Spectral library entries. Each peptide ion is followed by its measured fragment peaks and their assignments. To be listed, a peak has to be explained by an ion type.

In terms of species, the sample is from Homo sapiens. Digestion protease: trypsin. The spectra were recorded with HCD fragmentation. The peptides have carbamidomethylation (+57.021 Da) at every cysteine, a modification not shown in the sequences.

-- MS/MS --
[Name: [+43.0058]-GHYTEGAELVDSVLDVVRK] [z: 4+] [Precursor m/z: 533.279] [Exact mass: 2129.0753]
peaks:
185.165 | 18 "int. LV-CO"
187.108 | 10 "int. SV"
201.123 | 8 "int. LD-CO"
203.066 | 5 "int. DS"
213.160 | 8 "int. LV"
215.103 | 11 "int. VD"
215.139 | 16 "int. EL-CO"
229.118 | 5 "int. LD"
238.094 | 22 "b2"
243.133 | 11 "int. EL"
284.124 | 27 "int. VDS-H2O"
302.133 | 20 "int. VDS"
303.214 | 10 "y2"
307.122 | 10 "b5-H2O^2"
328.187 | 7 "int. LVD"
335.633 | 8 "b6-H2O^2"
365.234 | 10 "y6^2"
401.156 | 8 "b3"
402.282 | 12 "y3"
414.769 | 8 "y7^2"
415.218 | 8 "int. LVDS"
458.285 | 23 "y8^2"
501.350 | 35 "y4"
506.794 | 6 "y9-H2O^2"
515.798 | 55 "y9^2"
565.332 | 58 "y10^2"
613.234 | 11 "b5-H2O"
616.377 | 65 "y5"
621.874 | 28 "y11^2"
631.246 | 7 "b5"
670.257 | 74 "b6-H2O"
677.388 | 12 "y12-H2O^2"
686.395 | 16 "y12^2"
688.265 | 15 "b6"
729.461 | 100 "y6"
741.293 | 38 "b7-H2O"
828.528 | 15 "y7"
870.338 | 48 "b8-H2O"
888.351 | 8 "b8"
915.561 | 31 "y8"
1030.587 | 50 "y9"
1129.656 | 12 "y10"
Match confidence: firm

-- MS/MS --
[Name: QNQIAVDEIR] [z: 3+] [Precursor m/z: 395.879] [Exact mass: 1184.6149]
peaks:
101.071 | 11 "a1"
102.056 | 6 "immonium E"
143.118 | 10 "int. AV-CO"
158.093 | 8 "y1-NH3"
171.113 | 4 "int. AV"
175.119 | 36 "y1"
187.108 | 3 "int. VD-CO"
215.103 | 4 "int. VD"
217.082 | 4 "int. DE-CO"
225.098 | 6 "b2-H2O"
226.082 | 12 "b2-NH3"
243.109 | 26 "b2"
245.077 | 11 "int. DE"
271.177 | 9 "y2-NH3"
288.203 | 54 "y2"
344.145 | 3 "int. VDE"
353.157 | 15 "b3-H2O"
354.141 | 31 "b3-NH3"
356.193 | 3 "int. NQI"
371.167 | 51 "b3"
399.236 | 7 "y3-H2O"
417.246 | 37 "y3"
427.230 | 3 "int. NQIA"
456.256 | 4 "a4"
466.241 | 10 "b4-H2O"
467.223 | 9 "b4-NH3"
484.252 | 25 "b4"
514.261 | 3 "y4-H2O"
515.244 | 4 "y4-NH3"
532.273 | 100 "y4"
537.278 | 9 "b5-H2O"
538.260 | 7 "b5-NH3"
555.290 | 12 "b5"
613.329 | 3 "y5-H2O"
631.341 | 60 "y5"
702.379 | 16 "y6"
Match confidence: firm

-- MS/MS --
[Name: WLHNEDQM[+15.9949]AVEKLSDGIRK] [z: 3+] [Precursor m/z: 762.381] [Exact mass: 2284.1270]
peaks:
129.102 | 74 "y1-H2O"
147.112 | 17 "y1"
159.091 | 27 "immonium W"
171.112 | 17 "int. AV"
240.134 | 42 "int. EK-H2O"
251.150 | 13 "int. LH"
252.108 | 23 "int. HN"
258.144 | 17 "int. EK"
272.174 | 74 "a2"
394.735 | 12 "y7^2"
437.228 | 51 "b3"
458.782 | 19 "y8^2"
462.202 | 17 "b7^2"
473.318 | 88 "y4"
496.177 | 13 "int. HNED"
527.207 | 12 "b8-NH3^2"
527.709 | 13 "b8-NH3^2 isotope"
535.720 | 24 "b8^2"
588.345 | 17 "y5"
662.659 | 70 "y17^3"
675.377 | 74 "y6"
788.460 | 100 "y7"
892.957 | 31 "y16-CH4SO^2"
916.551 | 51 "y8"
923.399 | 20 "b7"
924.955 | 41 "y16^2"
961.490 | 27 "y17-CH4SO^2"
984.982 | 12 "y17-NH3^2"
993.483 | 28 "y17^2"
1045.597 | 66 "y9"
1141.465 | 11 "b9"
1144.660 | 23 "y10"
1215.707 | 12 "y11"
Match confidence: firm

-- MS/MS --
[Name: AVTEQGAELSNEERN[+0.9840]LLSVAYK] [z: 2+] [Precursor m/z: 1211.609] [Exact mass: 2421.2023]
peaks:
129.102 | 15 "y1-H2O"
130.086 | 12 "y1-NH3"
136.076 | 12 "immonium Y"
143.118 | 12 "a2"
147.113 | 36 "y1"
171.113 | 18 "b2"
213.087 | 12 "int. TE-H2O"
231.098 | 26 "int. TE"
254.150 | 14 "b3-H2O"
258.109 | 12 "int. EQ"
272.160 | 20 "b3"
310.176 | 40 "y2"
359.156 | 32 "int. TEQ"
381.213 | 100 "y3"
383.192 | 18 "b4-H2O"
386.167 | 12 "int. EQGA"
401.203 | 15 "b4"
458.225 | 19 "int. VTEQ"
480.282 | 34 "y4"
511.251 | 11 "b5-H2O"
529.262 | 16 "b5"
567.314 | 95 "y5"
586.283 | 15 "b6"
639.308 | 16 "b7-H2O"
657.320 | 22 "b7"
680.398 | 41 "y6"
768.352 | 15 "b8-H2O"
786.363 | 33 "b8"
793.485 | 16 "y7"
899.446 | 23 "b9"
1064.612 | 11 "y9"
1193.660 | 16 "y10"
1322.694 | 14 "y11"
1419.719 | 11 "y12-NH3"
1436.742 | 26 "y12"
1506.743 | 32 "y13-NH3"
1523.773 | 61 "y13"
1619.826 | 15 "y14-NH3"
1636.857 | 39 "y14"
1748.872 | 14 "y15-NH3"
1765.898 | 21 "y15"
1876.935 | 15 "y17-NH3"
1893.958 | 25 "y17"
Match confidence: good
Other contenders: AVTEQGAELSNEER[+0.9840]NLLSVAYK [speculative]